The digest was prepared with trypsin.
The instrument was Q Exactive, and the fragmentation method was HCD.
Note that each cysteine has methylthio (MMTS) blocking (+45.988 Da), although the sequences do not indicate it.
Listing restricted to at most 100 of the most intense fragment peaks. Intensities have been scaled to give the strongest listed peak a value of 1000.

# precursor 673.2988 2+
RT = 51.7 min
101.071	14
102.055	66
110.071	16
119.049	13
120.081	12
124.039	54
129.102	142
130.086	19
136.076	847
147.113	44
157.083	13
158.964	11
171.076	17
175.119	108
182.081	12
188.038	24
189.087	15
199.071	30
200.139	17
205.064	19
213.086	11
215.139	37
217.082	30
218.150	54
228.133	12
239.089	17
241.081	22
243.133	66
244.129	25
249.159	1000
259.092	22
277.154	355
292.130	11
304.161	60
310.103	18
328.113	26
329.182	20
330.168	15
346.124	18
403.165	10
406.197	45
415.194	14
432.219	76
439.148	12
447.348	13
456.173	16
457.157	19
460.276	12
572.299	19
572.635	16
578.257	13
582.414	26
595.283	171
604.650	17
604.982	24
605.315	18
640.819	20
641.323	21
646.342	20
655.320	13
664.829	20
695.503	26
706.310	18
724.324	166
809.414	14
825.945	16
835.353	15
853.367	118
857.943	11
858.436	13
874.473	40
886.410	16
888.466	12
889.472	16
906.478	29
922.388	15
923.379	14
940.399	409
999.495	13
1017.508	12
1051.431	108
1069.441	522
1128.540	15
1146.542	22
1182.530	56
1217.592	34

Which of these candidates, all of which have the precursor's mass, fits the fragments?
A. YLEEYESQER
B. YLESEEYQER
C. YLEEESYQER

B. Counting the matched b and y ions gives 8 for A, 11 for B and 9 for C.

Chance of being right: 99%
Interpreted peaks: {"a(2)": 249.159, "immonium Y": 136.076, "y(8)": 1069.441, "y(7)": 940.399, "b(2)": 277.154, "y(4)": 595.283, "y(5)": 724.324, "y(6)": 853.367, "y(1)": 175.119, "y(8)-H2O": 1051.431, "y(3)": 432.219, "immonium E": 102.055, "internal LE": 243.133, "y(2)": 304.161, "y(9)": 1182.530, "b(3)": 406.197, "internal LE-CO": 215.139, "internal ES": 217.082, "internal ES-H2O": 199.071, "internal ESE-H2O": 328.113, "internal EE": 259.092, "internal EE-H2O": 241.081, "internal ESE": 346.124, "y(5)-H2O": 706.310, "internal LES": 330.168, "y(7)-H2O": 922.388, "internal ES-CO": 189.087, "y(6)-H2O": 835.353, "y(7)-NH3": 923.379, "immonium Q": 101.071, "y(3)-NH3": 415.194, "y(4)-NH3": 578.257, "internal YQ": 292.130}